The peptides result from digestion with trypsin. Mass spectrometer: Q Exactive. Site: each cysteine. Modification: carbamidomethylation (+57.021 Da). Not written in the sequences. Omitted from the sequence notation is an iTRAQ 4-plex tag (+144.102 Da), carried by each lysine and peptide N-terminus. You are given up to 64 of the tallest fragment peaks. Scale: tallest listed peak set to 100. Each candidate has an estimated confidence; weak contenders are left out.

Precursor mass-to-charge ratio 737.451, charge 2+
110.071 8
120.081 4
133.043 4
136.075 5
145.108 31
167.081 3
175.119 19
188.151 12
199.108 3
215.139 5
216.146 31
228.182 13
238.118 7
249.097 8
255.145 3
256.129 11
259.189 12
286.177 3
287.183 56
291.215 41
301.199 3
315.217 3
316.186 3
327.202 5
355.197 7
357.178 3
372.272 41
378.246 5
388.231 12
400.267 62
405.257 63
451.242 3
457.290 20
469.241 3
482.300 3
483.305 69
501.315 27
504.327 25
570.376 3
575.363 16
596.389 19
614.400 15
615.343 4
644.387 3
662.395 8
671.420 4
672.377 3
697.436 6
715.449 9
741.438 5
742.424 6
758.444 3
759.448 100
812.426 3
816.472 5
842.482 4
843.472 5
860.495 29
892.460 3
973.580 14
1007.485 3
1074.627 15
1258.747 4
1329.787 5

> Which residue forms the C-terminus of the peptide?
K, lysine.

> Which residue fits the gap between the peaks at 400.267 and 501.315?
Measured gap 101.048 versus residue mass 101.048: a match to threonine (T).

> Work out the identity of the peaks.
y1+ 291.215
y2+ 405.257
y3+ 504.327
y4+ 575.363
y5+ 662.395
y6+ 759.448
y7+ 860.495
y8+ 973.580
y9+ 1074.627
y11+ 1258.747
b1+ 216.146
b2+ 287.183
b3+ 400.267
b4+ 501.315
b5+ 614.400
b6+ 715.449
y2-NH3+ 388.231
y5-H2O+ 644.387
y6-H2O+ 741.438
y6-NH3+ 742.424
y7-H2O+ 842.482
y7-NH3+ 843.472
b4-H2O+ 483.305
b5-H2O+ 596.389
b6-H2O+ 697.436
a1+ 188.151
a2+ 259.189
a3+ 372.272
internal-TP 199.108
internal-LT 215.139
internal-PSA-H2O 238.118
internal-PSA 256.129
internal-ALT 286.177
internal-TLT 316.186
internal-PSAV 355.197
internal-TPSA 357.178
internal-PSAVN 469.241
cleaved tag 145.108

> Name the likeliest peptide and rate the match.
AALTLTPSAVNK
Certainty: secure, 99%
Other contenders: none close

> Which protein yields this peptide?
Iron-sulfur cluster assembly 1 homolog, mitochondrial (Isca1, Q9D924), residues 23 to 34 (not unique: other genes encoding it, 1).